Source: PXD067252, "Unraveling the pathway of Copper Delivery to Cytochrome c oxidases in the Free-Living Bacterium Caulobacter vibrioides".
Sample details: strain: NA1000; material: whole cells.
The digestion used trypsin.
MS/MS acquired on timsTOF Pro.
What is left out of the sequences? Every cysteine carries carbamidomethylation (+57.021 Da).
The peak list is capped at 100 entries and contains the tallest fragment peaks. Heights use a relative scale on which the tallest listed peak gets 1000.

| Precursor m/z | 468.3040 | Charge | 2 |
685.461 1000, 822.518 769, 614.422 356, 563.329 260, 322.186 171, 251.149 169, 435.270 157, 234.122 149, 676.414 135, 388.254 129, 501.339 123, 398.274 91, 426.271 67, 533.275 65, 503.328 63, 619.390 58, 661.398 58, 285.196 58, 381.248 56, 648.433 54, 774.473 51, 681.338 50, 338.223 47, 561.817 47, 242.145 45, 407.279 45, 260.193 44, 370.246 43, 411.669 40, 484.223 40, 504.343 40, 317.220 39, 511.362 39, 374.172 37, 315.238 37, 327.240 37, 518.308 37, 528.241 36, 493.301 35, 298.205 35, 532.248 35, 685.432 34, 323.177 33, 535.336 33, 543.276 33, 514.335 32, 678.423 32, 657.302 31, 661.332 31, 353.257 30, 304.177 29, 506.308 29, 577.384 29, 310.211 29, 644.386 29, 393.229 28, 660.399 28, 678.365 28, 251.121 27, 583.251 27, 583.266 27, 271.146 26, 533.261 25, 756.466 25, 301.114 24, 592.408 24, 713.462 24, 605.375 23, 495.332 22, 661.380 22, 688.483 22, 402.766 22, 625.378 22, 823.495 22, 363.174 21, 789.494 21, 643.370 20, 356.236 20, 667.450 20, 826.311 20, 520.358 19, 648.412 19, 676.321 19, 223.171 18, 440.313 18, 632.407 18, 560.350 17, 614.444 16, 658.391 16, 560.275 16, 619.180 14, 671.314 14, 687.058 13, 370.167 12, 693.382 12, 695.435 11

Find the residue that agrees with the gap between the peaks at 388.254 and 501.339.
It works out to 113.085, which fits leucine or isoleucine (L/I) (residue mass 113.084).

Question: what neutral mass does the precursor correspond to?
The value is 934.593 Da, the product of (m/z − 1.00728) and 2.

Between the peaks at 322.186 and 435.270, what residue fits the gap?
The interval measures 113.084 and matches leucine or isoleucine (L/I), residue mass 113.084.

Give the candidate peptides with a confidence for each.
LHAIIAGLK
Estimated probability: 0.99

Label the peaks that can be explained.
251.149: b(2); 260.193: y(2); 304.177: b(3)-H2O; 317.220: y(3); 322.186: b(3); 370.246: y(4)-H2O; 388.254: y(4); 435.270: b(4); 501.339: y(5); 614.422: y(6); 619.390: b(6); 648.412: a(7); 676.414: b(7); 685.461: y(7); 789.494: b(8); 822.518: y(8)

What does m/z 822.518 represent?
For m/z 822.518, the assignment is y(8): the last 8 residues (HAIIAGLK), charge 1+.

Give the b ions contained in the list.
b2, b3, b4, b6, b7 and b8.

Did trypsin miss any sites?
None present.